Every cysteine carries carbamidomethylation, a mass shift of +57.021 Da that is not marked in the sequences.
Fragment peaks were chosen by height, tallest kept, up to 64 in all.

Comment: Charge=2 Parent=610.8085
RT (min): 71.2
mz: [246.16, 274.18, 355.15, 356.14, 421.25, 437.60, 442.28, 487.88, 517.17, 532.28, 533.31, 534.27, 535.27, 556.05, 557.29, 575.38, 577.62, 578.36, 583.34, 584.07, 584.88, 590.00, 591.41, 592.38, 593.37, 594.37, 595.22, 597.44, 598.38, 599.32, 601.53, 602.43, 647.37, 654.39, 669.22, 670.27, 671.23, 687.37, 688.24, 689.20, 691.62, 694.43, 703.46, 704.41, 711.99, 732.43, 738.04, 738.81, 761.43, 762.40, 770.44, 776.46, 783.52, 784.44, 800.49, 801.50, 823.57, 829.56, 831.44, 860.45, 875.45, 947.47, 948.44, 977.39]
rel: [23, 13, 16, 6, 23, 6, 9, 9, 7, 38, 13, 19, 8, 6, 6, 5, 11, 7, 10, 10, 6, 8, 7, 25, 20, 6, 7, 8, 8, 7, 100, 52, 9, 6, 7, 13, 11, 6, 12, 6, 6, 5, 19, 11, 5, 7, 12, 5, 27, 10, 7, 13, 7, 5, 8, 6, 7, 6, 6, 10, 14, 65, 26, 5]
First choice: CISVNLICNK - 99%
Modifications: only the fixed ones; Calculated mass: 1219.6053 Da; Precursor mass error: -2.3 ppm; Measured neutral mass: 1219.602 Da; Order not shown by the fragments: C1-I2, C8-K10
Peak assignments: 421.25 y3+, 534.27 y4+, 647.37 y5+, 761.43 y6+, 860.45 y7+, 947.47 y8+, 274.18 b2+, 687.37 b6+, 800.49 b7+, 517.17 y4-NH3+, 442.28 b4-H2O+, 557.29 b5-NH3+, 670.27 b6-NH3+, 246.16 a2+, 601.53 precursor-H2O++, 535.27 y4+ isotope, 762.40 y6+ isotope, 801.50 b7+ isotope, 948.44 y8+ isotope

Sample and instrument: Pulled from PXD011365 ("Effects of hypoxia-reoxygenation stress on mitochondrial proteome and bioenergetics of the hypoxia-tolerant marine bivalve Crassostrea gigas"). Organism: Magallana gigas. Recorded for this sample: material: gill mitochondria; extract: phosphoprotein-enriched mitochondrial proteins. The protein sample was treated with trypsin for digestion. Acquired with CID fragmentation. Expect fragment mass errors of up to 0.5 m/z.